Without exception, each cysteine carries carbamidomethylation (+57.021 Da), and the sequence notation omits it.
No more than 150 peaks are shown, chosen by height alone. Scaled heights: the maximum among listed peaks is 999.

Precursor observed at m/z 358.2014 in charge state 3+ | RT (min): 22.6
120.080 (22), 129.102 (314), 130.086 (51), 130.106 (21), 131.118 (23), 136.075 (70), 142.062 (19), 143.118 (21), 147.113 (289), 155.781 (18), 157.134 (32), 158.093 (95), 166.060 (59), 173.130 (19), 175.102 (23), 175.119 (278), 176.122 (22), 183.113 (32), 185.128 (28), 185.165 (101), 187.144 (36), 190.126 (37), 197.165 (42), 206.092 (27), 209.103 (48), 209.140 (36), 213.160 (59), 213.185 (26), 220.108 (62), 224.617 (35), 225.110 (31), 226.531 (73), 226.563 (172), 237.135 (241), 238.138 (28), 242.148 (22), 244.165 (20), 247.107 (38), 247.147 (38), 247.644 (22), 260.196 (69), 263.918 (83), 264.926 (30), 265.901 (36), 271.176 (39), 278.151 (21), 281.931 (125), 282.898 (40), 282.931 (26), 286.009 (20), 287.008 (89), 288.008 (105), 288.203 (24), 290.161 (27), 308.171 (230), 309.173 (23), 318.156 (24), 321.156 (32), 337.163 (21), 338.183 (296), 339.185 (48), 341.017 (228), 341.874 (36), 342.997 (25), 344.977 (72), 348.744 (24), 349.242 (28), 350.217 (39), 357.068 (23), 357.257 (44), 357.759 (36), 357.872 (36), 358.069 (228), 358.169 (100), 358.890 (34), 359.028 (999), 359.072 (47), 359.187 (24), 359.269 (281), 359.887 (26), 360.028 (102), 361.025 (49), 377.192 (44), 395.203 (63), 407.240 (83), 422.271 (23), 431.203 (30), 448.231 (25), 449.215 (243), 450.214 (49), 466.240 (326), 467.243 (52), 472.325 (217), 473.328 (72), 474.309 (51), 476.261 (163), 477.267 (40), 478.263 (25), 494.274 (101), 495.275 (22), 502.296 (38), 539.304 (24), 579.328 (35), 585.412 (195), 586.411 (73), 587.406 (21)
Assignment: VHAVSLQYR [99%]
Mods: none | Calculated monoisotopic mass: 1071.5825 Da | Bond coverage: 7 of 8 | Observed mass: 1071.582 Da
Annotation:
136.075 Imm-Y
158.093 y(1)-NH3
175.119 y(1)
176.122 y(1) iso1
209.140 a(2)
225.110 y(3)-NH3++
237.135 b(2)
238.138 b(2) iso1
247.644 b(5)++
308.171 b(3)
309.173 b(3) iso1
321.156 y(2)-NH3
338.183 y(2)
339.185 y(2) iso1
395.203 int. HAVS
407.240 b(4)
448.231 y(3)-H2O
449.215 y(3)-NH3
450.214 y(3)-NH3 iso1
466.240 y(3)
467.243 y(3) iso1
476.261 b(5)-H2O
477.267 b(5)-H2O iso1
478.263 y(8)-H2O++
494.274 b(5)
495.275 b(5) iso1
579.328 y(4)

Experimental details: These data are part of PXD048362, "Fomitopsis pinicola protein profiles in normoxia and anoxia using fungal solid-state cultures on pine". Sample organism: Fomitopsis pinicola. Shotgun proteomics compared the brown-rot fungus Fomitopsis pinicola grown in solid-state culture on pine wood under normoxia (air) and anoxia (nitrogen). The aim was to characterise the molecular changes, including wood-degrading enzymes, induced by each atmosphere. The proteins underwent trypsin digestion. For these measurements the instrument was Orbitrap Exploris 480.